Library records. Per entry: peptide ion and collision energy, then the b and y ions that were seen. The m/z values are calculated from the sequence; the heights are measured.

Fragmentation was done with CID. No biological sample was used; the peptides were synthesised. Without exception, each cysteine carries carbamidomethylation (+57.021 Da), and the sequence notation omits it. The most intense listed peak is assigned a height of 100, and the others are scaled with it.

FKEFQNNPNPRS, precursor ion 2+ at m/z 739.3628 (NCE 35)
262.15 -> 4 y2
276.17 -> 8 b2
342.67 -> 5 y6 2+
359.20 -> 32 y3
405.21 -> 19 b3
454.72 -> 7 b7 2+
463.73 -> 8 y8 2+
473.25 -> 6 y4
503.24 -> 1 b8 2+
537.26 -> 2 y9 2+
552.28 -> 12 b4
560.26 -> 1 b9 2+
570.30 -> 100 y5
601.78 -> 2 y10 2+
665.83 -> 31 y11 2+
680.34 -> 20 b5
684.34 -> 39 y6
686.84 -> 53 b11 2+
794.38 -> 20 b6
798.39 -> 43 y7
908.43 -> 41 b7
926.44 -> 31 y8
1005.48 -> 2 b8
1073.51 -> 56 y9
1119.52 -> 20 b9
1202.55 -> 73 y10

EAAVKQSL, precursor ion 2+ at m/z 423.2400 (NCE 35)
132.10 -> 6 y1
201.09 -> 5 b2
219.13 -> 8 y2
272.12 -> 3 b3
314.18 -> 1 b6 2+
323.20 -> 10 y6 2+
347.19 -> 5 y3
357.69 -> 9 b7 2+
358.72 -> 3 y7 2+
371.19 -> 4 b4
475.29 -> 100 y4
574.36 -> 9 y5
627.35 -> 1 b6
645.39 -> 9 y6
714.38 -> 8 b7

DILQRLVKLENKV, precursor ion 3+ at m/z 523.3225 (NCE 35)
229.12 -> 17 b2
245.14 -> 4 y4 2+
246.18 -> 3 y2
301.68 -> 2 y5 2+
313.68 -> 3 b5 2+
342.20 -> 4 b3
360.22 -> 10 y3
365.73 -> 7 y6 2+
370.23 -> 5 b6 2+
415.26 -> 5 y7 2+
419.76 -> 3 b7 2+
470.26 -> 4 b4
471.80 -> 10 y8 2+
483.81 -> 15 b8 2+
489.27 -> 7 y4
540.35 -> 9 b9 2+
549.85 -> 4 y9 2+
602.35 -> 20 y5
604.87 -> 18 b10 2+
613.88 -> 24 y10 2+
626.36 -> 10 b5
661.89 -> 35 b11 2+
670.42 -> 65 y11 2+
725.94 -> 100 b12 2+
726.97 -> 27 y12 2+
730.45 -> 16 y6
739.45 -> 13 b6
829.51 -> 3 y7
838.51 -> 27 b7
966.61 -> 4 b8
1079.69 -> 1 b9